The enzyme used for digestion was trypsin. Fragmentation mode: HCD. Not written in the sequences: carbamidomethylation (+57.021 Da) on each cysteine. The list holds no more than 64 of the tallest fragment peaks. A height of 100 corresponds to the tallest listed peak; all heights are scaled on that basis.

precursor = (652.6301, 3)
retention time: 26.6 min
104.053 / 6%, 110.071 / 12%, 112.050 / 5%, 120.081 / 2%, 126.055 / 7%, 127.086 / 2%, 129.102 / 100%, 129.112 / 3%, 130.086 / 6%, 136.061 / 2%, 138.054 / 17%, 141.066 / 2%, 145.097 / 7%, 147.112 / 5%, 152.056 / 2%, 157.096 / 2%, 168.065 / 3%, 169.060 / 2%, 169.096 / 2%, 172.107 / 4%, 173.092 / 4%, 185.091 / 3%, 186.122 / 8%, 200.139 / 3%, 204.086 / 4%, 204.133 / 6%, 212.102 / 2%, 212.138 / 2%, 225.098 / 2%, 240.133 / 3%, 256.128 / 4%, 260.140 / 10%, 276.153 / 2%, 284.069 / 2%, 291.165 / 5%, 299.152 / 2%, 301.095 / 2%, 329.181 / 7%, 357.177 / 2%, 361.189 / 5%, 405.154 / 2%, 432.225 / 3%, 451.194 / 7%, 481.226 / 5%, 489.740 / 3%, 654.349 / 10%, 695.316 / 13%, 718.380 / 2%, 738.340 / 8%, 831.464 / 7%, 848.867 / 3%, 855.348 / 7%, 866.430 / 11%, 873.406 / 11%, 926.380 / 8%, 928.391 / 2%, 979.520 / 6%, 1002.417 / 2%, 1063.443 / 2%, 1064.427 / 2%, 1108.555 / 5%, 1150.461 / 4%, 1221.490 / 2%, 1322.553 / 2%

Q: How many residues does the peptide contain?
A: 18 amino acid residues.

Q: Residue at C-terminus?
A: Lysine, K.

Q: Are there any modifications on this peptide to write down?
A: The answer is no.

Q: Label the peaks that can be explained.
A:
| m/z | ion |
|---|---|
| 129.102 | y1-H2O |
| 695.316 | y6 |
| 110.071 | imm H |
| 260.140 | b2 |
| 926.380 | y8 |
| 186.122 | y2-H2O |
| 855.348 | y7 |
| 451.194 | y4 |
| 104.053 | imm M |
| 204.133 | y2 |
| 130.086 | y1-NH3 |
| 147.112 | y1 |
| 291.165 | y3 |
| 361.189 | b3 |
| 1150.461 | y10 |
| 848.867 | y16^2 |
| 432.225 | b4 |
| 120.081 | imm F |
| 1063.443 | y9 |
| 1221.490 | y11 |
| 1322.553 | y12 |
| 405.154 | CPF internal |

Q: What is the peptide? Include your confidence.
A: MKTATTTASHACPFCSGK (99%)

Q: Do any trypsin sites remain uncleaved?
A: 1, after K2.